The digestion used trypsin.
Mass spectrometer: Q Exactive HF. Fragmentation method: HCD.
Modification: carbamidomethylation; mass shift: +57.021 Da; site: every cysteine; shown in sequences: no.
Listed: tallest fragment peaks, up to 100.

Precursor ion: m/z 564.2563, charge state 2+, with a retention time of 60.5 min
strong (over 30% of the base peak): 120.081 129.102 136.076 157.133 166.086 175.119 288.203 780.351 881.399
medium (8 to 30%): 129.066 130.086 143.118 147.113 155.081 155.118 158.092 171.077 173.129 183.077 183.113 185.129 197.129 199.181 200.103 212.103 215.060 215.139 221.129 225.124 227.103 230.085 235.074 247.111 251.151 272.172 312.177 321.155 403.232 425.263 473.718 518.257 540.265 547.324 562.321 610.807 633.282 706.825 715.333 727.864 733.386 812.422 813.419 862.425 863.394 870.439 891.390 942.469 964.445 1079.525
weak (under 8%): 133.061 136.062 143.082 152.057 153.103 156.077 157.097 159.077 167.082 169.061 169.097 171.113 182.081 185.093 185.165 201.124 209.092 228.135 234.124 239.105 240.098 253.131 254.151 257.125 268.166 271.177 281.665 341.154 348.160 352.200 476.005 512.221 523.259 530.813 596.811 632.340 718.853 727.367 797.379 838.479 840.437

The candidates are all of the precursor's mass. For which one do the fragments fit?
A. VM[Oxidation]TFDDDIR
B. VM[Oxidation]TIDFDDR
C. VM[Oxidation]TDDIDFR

A
b and y ion matches: 9 for A, 5 for B and 5 for C.

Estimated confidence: very strong
Ions assigned: y2 288.203, y7 881.399, y1 175.119, immonium F 120.081, y6 780.351, b2 247.111, y5 633.282, y4 518.257, y1-NH3 158.092, y7-H2O 863.394, y3 403.232, b2-CH4SO 183.113, b3 348.160, y2-NH3 271.177